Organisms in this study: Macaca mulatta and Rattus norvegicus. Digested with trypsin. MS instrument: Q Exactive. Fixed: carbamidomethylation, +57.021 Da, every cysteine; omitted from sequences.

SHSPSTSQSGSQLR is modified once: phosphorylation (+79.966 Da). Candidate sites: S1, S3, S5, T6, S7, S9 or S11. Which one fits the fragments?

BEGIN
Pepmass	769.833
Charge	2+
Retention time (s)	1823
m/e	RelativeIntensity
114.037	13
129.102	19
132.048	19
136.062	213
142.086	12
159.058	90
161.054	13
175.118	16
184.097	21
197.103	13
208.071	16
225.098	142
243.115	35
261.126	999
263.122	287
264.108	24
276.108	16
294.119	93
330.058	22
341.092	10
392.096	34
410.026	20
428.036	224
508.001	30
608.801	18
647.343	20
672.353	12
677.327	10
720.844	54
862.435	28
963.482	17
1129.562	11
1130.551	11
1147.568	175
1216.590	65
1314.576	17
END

The site is S3, and the peptide is written SHS[Phospho]PSTSQSGSQLR. With the modification on S3 there is a fit to b2 at 225.098 and y12 at 1314.576; with it on S1 there is not. Localization to S3 is in line with b3 at 392.096 and y11 at 1147.568; localization to S5 is not. When tested against b3 at 392.096, y9 at 963.482 and y11 at 1147.568, the placement at S3 holds and the placement at T6 does not.

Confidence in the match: 0.99
Fragment assignments: 175.118 y1, 647.343 y6, 862.435 y8, 963.482 y9, 1147.568 y11, 1314.576 y12, 225.098 b2, 392.096 b3, 1129.562 y11-H2O, 1216.590 y12-H3PO4, 608.801 y12-H3PO4++, 677.327 y13-H3PO4++, 294.119 b3-H3PO4, 197.103 a2, 720.844 parent-H3PO4++